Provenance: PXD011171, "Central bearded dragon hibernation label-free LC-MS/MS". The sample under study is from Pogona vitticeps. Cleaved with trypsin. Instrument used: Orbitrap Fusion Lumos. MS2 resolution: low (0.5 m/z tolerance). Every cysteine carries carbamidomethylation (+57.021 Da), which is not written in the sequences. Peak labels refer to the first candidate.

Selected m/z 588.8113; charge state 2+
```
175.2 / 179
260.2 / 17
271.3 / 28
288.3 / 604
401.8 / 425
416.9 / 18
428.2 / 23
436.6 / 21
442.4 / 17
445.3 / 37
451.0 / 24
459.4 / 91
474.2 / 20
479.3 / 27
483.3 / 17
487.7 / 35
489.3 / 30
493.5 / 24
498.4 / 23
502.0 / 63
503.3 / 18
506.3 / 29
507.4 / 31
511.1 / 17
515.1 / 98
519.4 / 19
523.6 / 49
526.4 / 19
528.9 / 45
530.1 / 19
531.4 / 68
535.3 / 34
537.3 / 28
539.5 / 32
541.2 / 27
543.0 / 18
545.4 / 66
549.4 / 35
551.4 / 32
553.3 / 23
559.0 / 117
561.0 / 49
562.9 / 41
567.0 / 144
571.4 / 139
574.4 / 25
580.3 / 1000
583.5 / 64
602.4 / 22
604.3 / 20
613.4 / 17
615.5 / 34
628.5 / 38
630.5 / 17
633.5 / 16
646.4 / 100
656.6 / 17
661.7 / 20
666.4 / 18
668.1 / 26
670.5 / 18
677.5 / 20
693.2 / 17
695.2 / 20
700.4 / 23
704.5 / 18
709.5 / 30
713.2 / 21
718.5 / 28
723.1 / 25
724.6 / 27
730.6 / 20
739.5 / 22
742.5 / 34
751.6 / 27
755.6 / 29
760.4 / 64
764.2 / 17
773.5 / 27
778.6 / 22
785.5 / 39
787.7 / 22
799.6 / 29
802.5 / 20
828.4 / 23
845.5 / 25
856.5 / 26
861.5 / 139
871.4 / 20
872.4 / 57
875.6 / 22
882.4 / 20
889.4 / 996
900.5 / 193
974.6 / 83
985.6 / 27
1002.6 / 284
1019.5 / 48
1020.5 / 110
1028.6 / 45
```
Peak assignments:
y1	175.2
y2	288.3
y6²⁺	401.8
y7²⁺	459.4
b4	531.4
y4	545.4
p-H2O²⁺	580.3
y5-H2O	628.5
y5	646.4
b6-H2O	742.5
b6	760.4
a7	861.5
b7-NH3	872.4
b7	889.4
y7-NH3	900.5
a8	974.6
b8-NH3	985.6
b8	1002.6
y8-NH3	1028.6
Top hit: MKDRTQELR
Conf.: 99%
Next best: none found
Calculated monoisotopic mass: 1175.6081 Da
Mass error: -0.0 ppm
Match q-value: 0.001
Protein match: Syntaxin-1B (STX1B, A0A6J0UUL9)
Organism: Pogona vitticeps
Measured neutral mass: 1175.608 Da